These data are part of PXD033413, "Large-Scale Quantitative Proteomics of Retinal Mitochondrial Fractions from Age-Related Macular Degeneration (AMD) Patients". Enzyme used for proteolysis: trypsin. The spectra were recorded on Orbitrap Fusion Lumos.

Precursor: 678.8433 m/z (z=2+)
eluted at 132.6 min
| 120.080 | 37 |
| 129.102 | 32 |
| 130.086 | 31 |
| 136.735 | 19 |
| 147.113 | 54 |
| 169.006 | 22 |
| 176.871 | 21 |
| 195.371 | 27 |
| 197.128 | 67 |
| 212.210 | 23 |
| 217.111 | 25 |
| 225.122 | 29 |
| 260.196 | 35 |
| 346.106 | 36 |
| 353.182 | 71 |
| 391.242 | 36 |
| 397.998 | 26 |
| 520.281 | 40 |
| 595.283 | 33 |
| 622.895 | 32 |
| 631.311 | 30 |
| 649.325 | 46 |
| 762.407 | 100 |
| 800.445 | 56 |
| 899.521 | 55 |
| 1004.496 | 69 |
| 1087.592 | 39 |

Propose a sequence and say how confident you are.
(pyro)-QIQNQLEEMLK
Confidence in the match: 99%

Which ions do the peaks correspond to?
y1 147.113 | y2 260.196 | y3 391.242 | y4 520.281 | y5 649.325 | y6 762.407 | y8 1004.496 | b2 225.122 | b3 353.182 | b5 595.283 | y1-H2O 129.102 | y1-NH3 130.086 | y5-H2O 631.311 | a2 197.128

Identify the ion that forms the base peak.
The ion at m/z 762.407 is y6, corresponding to the last 6 residues (LEEMLK), charge 1+.